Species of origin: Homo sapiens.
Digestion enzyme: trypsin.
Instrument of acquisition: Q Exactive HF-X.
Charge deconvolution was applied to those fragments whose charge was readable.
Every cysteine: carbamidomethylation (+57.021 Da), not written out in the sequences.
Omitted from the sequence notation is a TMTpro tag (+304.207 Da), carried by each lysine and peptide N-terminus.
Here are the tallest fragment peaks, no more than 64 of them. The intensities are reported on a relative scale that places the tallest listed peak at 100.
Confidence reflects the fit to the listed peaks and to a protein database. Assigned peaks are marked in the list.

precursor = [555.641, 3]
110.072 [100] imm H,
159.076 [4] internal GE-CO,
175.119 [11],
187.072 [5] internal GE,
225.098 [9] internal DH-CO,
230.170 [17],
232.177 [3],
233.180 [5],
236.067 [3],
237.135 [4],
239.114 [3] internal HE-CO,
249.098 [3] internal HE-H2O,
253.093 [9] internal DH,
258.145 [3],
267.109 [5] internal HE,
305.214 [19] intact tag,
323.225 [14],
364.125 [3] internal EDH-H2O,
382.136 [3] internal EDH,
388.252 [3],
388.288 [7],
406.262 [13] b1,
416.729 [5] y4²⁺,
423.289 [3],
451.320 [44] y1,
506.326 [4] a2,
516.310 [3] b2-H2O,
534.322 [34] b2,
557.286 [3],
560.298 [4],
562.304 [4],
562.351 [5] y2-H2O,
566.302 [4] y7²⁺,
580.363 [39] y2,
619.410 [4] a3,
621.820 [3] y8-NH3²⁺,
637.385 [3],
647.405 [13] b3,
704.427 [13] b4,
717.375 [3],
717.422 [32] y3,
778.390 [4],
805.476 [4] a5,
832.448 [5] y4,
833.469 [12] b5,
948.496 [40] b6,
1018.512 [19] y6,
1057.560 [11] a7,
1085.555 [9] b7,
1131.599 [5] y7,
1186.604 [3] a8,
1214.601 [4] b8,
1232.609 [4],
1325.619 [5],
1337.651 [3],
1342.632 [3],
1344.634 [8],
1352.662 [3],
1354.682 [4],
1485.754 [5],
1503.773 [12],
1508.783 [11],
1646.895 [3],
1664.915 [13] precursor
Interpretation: TQLGEDHEK
Certainty: secure
Elemental formula: C59[13C]14H119N15[15N]4O24; Intensity explained: 76%; Bond coverage: 8 of 8; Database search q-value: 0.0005; Protein's organism: Homo sapiens; Observed mass: 1663.901 Da; Order not shown by the fragments: none